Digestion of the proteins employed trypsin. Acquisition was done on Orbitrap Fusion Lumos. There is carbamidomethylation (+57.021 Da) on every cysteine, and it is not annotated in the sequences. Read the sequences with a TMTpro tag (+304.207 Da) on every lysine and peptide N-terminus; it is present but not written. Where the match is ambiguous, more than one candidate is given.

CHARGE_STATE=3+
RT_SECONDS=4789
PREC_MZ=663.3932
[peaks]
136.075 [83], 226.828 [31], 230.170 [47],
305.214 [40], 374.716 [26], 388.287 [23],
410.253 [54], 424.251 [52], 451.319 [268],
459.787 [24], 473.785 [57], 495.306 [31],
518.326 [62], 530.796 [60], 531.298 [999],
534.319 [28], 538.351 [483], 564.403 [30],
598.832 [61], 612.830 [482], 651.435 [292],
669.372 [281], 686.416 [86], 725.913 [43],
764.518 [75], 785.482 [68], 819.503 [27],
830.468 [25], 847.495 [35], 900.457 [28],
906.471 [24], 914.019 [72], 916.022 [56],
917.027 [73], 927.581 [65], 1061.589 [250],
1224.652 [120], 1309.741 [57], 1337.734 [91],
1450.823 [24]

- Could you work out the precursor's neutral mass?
  1987.158 Da, calculated as (m/z − 1.00728) × 3.

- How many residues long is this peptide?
  12 residues.

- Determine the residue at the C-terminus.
  Lysine (K).

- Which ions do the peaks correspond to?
  - 136.08: imm Y
- 305.21: whole tag
- 374.72: b4 2+
- 424.25: b5 2+
- 451.32: y1
- 473.79: b6 2+
- 531.30: b7 2+
- 538.35: y2
- 612.83: b8 2+
- 651.44: y3
- 669.37: b9 2+
- 725.91: b10 2+
- 764.52: y4
- 819.50: a5
- 830.47: b5-NH3
- 847.50: b5
- 927.58: y5
- 1061.59: b7
- 1224.65: b8
- 1309.74: a9
- 1337.73: b9
- 1450.82: b10

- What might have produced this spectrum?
  * RAQ(deam)SVVDYLISK (fairly confident)

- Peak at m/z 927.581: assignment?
  mz=927.581; ion=y5; description=the last 5 residues (YLISK), charge 1+